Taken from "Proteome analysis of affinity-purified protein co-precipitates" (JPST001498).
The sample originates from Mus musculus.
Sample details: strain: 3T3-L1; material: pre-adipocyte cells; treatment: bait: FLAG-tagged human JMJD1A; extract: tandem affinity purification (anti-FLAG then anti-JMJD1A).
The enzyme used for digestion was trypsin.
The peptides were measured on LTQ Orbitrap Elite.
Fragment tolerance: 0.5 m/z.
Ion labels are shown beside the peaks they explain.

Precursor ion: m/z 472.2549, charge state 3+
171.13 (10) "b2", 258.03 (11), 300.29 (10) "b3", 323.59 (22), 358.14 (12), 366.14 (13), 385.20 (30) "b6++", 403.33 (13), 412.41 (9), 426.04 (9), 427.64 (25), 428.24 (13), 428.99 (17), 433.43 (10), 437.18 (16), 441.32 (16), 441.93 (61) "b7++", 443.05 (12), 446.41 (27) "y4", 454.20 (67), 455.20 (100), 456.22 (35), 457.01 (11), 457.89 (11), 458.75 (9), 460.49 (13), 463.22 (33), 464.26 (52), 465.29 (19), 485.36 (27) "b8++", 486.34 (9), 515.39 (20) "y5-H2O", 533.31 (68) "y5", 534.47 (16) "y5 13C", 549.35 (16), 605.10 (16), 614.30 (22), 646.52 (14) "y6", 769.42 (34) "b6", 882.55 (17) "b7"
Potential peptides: {"VAEWPWLSGTIR": "99%"}
Monoisotopic mass: 1413.7405 Da | Precursor error: +1.7 ppm | Explained intensity: 35% | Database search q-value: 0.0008 | Neutral mass: 1413.743 Da